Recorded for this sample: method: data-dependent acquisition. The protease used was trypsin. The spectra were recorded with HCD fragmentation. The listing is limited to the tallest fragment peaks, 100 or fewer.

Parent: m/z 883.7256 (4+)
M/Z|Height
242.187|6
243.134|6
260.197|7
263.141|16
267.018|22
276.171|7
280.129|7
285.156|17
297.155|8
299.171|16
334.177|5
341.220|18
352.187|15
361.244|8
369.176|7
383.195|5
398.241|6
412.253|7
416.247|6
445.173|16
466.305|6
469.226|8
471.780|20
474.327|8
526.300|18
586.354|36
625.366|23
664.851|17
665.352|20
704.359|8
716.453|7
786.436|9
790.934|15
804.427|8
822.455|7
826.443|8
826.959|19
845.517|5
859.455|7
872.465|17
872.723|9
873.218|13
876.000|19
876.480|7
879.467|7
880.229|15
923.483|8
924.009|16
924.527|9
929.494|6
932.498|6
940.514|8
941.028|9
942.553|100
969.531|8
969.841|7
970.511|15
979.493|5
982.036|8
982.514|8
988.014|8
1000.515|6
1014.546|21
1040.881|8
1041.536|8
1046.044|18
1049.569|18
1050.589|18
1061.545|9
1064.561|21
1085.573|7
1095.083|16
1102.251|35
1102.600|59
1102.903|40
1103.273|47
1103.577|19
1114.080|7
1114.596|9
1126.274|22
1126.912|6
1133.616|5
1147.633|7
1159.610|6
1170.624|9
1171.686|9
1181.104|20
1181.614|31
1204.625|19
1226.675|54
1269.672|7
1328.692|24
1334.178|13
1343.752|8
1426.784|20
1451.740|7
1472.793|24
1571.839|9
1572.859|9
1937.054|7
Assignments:
260.197 → y2 +LK
361.244 → y3 +T
474.327 → y4 +L
716.453 → y6 +LE
942.553 → y8 +PE
471.780 → y8^2
1171.686 → y10 +TK
586.354 → y10^2
1343.752 → y12 +GD
1472.793 → y13 +E
1571.839 → y14 +V
786.436 → y14^2
924.009 → y16^2 +FK
1046.044 → y18^2 +ED
1102.600 → y19^2 +I
1204.625 → y21^2 +GF
969.841 → y25^3
1040.881 → y27^3 +NV
1064.561 → y28^3 +A
1102.251 → y29^3 +I
341.220 → b3 +(+57.02)-VAI
412.253 → b4 +A
526.300 → b5 +N
625.366 → b6 +V
664.851 → b12^2
1095.083 → b19^2
1181.104 → b21^2 +GD
242.187 → y2-H2O
924.527 → y8-H2O
1269.672 → y11-NH3
1114.596 → b20-H2O^2
879.467 → prec-NH3^4
243.134 → internal IE
276.171 → internal FK
285.156 → internal ANV
299.171 → internal IAN
398.241 → internal IANV
469.226 → internal PELE
665.352 → b12^2+i
1181.614 → b21^2+i
Possible identities:
  (+57.02)-VAIANVLKEEGFIEDFKVEGDTKPELELTLK - moderate
Precursor neutral mass: 3530.873 Da